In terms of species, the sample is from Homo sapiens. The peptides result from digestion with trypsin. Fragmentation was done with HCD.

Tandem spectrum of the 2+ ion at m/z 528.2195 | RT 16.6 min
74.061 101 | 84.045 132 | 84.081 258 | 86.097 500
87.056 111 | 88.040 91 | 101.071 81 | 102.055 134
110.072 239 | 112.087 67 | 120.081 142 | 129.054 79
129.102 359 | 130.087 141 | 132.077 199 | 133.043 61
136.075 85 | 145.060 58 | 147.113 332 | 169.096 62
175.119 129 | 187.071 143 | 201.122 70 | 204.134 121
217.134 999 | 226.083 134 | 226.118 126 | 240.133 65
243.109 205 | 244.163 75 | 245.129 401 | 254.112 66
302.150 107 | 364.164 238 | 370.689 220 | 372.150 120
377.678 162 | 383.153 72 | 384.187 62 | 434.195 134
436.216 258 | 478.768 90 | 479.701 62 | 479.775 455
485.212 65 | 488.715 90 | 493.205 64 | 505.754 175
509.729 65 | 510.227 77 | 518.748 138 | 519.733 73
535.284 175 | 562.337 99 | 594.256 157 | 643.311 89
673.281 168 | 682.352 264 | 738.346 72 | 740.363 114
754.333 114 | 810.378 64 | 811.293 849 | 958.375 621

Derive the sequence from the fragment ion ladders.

Neutral precursor mass: 1054.424 Da, from m/z 528.2195 at charge 2+.

Start at 19.018 (water plus a proton) and follow the y series from the C-terminus:
y1 147.113: +128.095 = K
y2 204.134: +57.021 = G
y3 364.164: +160.030 = C(+57.02)
y4 493.205: +129.041 = E
y5 594.256: +101.051 = T
y ion 958.375: +364.119 = a gap that this step does not resolve
Difference between MH+ and the last y ion: 97.06 = P

Start at 1.007 (a proton) and follow the b series from the N-terminus:
b2 245.129: +244.122 = a gap (could be F + P, or L/I + M, in either order)
b3 302.150: +57.021 = G

Given the precursor mass, the b ion at 245.129 and the y ion at 958.375 break bonds that are 147.06 apart: F
Given the precursor mass, the b ion at 302.150 and the y ion at 594.256 break bonds that are 160.03 apart: C(+57.02)

The sequence assigned to this spectrum is PFGC[Carbamidomethyl]TEC[Carbamidomethyl]GK, and its computed mass is 1054.421 Da.

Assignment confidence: confident, 99%
Annotation: 147.113 (y1) | 204.134 (y2) | 364.164 (y3) | 493.205 (y4) | 594.256 (y5) | 958.375 (y8) | 245.129 (b2) | 302.150 (b3) | 129.102 (y1-H2O) | 130.087 (y1-NH3) | 217.134 (a2) | 74.061 (imm T) | 84.045 (imm E-H2O) | 84.081 (imm K-NH3) | 102.055 (imm E) | 120.081 (imm F) | 133.043 (imm C(cam))